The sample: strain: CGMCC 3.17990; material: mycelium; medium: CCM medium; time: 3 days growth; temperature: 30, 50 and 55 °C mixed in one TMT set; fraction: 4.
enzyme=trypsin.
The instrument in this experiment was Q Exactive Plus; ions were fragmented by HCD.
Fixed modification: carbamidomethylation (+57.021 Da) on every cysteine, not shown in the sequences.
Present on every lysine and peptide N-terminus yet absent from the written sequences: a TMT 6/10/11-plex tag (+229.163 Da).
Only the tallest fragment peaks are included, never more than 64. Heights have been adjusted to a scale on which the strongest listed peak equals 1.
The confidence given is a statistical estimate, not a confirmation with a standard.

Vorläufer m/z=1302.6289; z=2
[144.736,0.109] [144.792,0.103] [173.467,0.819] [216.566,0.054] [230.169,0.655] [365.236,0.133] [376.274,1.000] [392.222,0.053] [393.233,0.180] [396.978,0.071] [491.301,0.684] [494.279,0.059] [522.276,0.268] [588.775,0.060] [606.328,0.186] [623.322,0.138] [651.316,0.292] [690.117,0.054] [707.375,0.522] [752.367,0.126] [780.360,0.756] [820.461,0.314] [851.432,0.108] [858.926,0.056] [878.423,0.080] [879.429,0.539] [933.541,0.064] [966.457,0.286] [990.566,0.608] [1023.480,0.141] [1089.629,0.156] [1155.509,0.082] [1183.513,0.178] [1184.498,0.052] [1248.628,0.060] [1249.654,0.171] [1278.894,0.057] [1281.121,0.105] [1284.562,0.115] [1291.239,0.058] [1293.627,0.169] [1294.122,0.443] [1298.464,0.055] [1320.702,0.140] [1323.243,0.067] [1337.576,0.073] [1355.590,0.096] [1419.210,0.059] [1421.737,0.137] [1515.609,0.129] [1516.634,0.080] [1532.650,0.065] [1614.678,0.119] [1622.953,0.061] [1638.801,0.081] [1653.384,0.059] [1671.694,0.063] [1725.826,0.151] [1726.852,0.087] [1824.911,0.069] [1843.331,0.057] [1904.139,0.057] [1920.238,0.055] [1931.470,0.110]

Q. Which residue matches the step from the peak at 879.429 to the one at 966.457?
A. Gap of 87.028 observed, consistent with residue mass 87.032 for serine (S).

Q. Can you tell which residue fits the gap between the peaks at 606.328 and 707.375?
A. Peak-to-peak difference 101.047; matches threonine (T), residue mass 101.048.

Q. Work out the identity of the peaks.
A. 376.274 (y1) | 780.360 (b4) | 491.301 (y2) | 230.169 (whole tag) | 990.566 (y7) | 879.429 (b5) | 707.375 (y4) | 1294.122 (precursor-NH3++) | 820.461 (y5) | 651.316 (b3) | 966.457 (b6) | 522.276 (b2) | 606.328 (y3) | 393.233 (b1) | 1183.513 (b8) | 1249.654 (y9) | 1293.627 (precursor-H2O++) | 1089.629 (y8) | 1725.826 (y14) | 1023.480 (b7) | 1320.702 (y10) | 623.322 (a3) | 1421.737 (y11) | 365.236 (a1) | 1515.609 (b11) | 752.367 (a4) | 1614.678 (b12) | 1284.562 (b9) | 851.432 (a5) | 1355.590 (b10) | 1155.509 (a8) | 1638.801 (y13) | 1337.576 (b10-H2O) | 1824.911 (y15) | 933.541 (y6) | 1671.694 (b13) | 494.279 (a2)

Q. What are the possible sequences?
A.
* YEEEVSGCTACVGLITDDK (confidence 0.99)

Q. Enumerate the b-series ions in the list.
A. b1, b2, b3, b4, b5, b6, b7, b8, b9, b10, b11, b12 and b13.

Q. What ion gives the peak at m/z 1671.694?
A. Ion b13 is the peak at m/z 1671.694: the first 13 residues (YEEEVSGCTACVG), charge 1+.

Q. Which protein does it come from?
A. Protein phosphatase 2C homolog 2 (CTHT_0050940, G0SD91, Chaetomium thermophilum), residues 119 to 137.